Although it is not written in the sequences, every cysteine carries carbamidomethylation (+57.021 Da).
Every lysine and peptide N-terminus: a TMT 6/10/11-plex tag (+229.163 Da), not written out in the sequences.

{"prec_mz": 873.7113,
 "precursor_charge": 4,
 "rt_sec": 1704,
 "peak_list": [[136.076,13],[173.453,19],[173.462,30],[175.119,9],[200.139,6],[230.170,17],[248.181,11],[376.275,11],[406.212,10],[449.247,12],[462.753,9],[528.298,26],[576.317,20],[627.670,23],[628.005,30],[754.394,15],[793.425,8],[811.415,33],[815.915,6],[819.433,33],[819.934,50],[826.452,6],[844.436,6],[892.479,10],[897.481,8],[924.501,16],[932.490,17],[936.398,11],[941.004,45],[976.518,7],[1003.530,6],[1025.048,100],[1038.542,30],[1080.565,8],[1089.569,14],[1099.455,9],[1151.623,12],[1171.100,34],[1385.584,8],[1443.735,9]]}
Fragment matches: 136.08 -> Imm-Y; 175.12 -> y1; 230.17 -> tag ion; 528.30 -> b3; 627.67 -> y17 3+; 628.01 -> y17 3+ isotope; 754.39 -> b5; 793.43 -> y14 2+; 811.42 -> b6; 892.48 -> y16 2+; 924.50 -> b7; 932.49 -> y8-NH3; 941.00 -> y17 2+; 976.52 -> y18 2+; 1025.05 -> y19 2+; 1038.54 -> b8; 1080.57 -> y20-H2O 2+; 1089.57 -> y20 2+; 1151.62 -> b9; 1171.10 -> y21 2+; 1443.74 -> b11
Sequence: SPNPEGINIYEPAPPTGPTQRPLETLGNFR
P(correct): 90%
Molecular formula: C153[13C]4H244N41[15N]O48; Theoretical neutral mass: 3490.8048 Da; Intensity explained: 64%; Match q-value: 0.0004; Stretches of unproven order: S1-N3, P4-E5, P15-T16, G17-F29

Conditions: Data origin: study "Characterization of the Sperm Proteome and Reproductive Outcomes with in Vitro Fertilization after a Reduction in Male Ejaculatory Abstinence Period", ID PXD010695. In terms of species, the sample is from Homo sapiens. Sample details: material: sperm from semen; clinical group: normal. Enzyme: trypsin. Which instrument and fragmentation? Orbitrap Fusion and HCD.